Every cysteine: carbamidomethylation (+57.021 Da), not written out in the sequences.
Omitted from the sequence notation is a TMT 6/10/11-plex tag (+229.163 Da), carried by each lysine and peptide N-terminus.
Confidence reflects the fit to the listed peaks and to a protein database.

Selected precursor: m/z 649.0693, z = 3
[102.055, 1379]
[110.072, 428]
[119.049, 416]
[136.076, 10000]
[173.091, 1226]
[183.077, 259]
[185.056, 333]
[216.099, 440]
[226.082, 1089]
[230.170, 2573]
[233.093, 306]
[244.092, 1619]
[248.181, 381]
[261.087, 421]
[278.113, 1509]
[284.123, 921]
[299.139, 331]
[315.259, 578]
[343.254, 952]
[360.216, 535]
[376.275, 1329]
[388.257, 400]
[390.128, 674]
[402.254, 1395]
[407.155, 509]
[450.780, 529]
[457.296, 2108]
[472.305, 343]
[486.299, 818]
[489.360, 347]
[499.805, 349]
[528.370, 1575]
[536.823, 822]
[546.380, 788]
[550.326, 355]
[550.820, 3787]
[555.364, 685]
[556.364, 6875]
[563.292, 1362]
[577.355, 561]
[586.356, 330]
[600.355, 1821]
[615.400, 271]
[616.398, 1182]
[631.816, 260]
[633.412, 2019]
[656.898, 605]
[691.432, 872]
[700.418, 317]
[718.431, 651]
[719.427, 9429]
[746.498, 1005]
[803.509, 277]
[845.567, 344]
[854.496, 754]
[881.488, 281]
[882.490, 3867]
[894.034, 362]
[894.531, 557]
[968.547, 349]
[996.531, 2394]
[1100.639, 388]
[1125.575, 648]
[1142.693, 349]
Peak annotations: 102.055 immonium E, 230.170 whole tag, 376.275 y1, 402.254 b3(2+), 450.780 b4(2+), 486.299 b5(2+), 489.360 y2, 528.370 y3-H2O, 546.380 y3, 550.820 b6(2+), 600.355 b7(2+), 615.400 y4-H2O, 633.412 y4, 656.898 b8(2+), 700.418 b9(2+), 746.498 y5, 803.509 b3, 845.567 y6, 1100.639 b6, 1142.693 y9
Peptide: KSEPAEVLSGIK (firm, 99%)
Formula: C79[13C]12H156N17[15N]3O25; Monoisotopic mass: 1944.1864 Da; Error: -0.2 ppm; Share of listed intensity explained: 27%; Measured neutral mass: 1944.186 Da; Residues the ladder does not order: K1-E3

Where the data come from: The specimen is from Gallus gallus. Conditions of this sample: strain: specific-pathogen-free chicken; material: bursa of Fabricius; fraction: 5. For digestion, trypsin was used. Instrument: Q Exactive Plus (fragmentation by HCD).